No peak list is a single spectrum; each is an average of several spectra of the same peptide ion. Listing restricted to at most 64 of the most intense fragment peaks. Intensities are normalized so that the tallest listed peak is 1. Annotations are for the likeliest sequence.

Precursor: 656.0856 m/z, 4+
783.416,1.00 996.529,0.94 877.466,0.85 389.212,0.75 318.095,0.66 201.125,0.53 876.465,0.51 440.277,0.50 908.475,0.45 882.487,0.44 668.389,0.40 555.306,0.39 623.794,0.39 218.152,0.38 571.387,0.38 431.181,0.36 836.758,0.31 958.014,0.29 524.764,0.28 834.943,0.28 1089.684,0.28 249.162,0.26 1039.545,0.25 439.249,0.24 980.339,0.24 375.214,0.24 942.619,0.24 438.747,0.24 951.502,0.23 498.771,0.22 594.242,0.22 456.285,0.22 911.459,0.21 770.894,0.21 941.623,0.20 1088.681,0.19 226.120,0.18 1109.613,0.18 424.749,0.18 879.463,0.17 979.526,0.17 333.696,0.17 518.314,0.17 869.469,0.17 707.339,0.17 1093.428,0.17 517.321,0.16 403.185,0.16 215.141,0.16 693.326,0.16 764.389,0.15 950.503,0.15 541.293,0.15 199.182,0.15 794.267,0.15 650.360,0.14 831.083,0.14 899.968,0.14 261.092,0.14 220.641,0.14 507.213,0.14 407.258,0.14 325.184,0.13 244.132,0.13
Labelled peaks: y6 = 783.416; y8 = 996.529; int SDD = 318.095; b2 = 201.125; y3 = 440.277; y16++ = 908.475; y7 = 882.487; y5 = 668.389; y4 = 555.306; b4 = 431.181; y22+++ = 836.758; y17++ = 958.014; y15++ = 834.943; y18++ = 1039.545; y8++ = 498.771; b17-NH3++ = 911.459; y14++ = 770.894; y9 = 1109.613; a4 = 403.185; int TI = 215.141; y16-NH3++ = 899.968; y3++ = 220.641; int DDLY = 507.213; int KD = 244.132
Candidate sequences:
1) ISDDLYVFKDASGTINVDIDHKR (99%)
Modifications: none | Molecular formula: C115H181N31O39 | Theoretical neutral mass: 2620.3133 Da | Order not fixed by the main ion series: D10-T14, H21-R23

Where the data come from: Organism(s): Escherichia coli. Fragmentation type: HCD.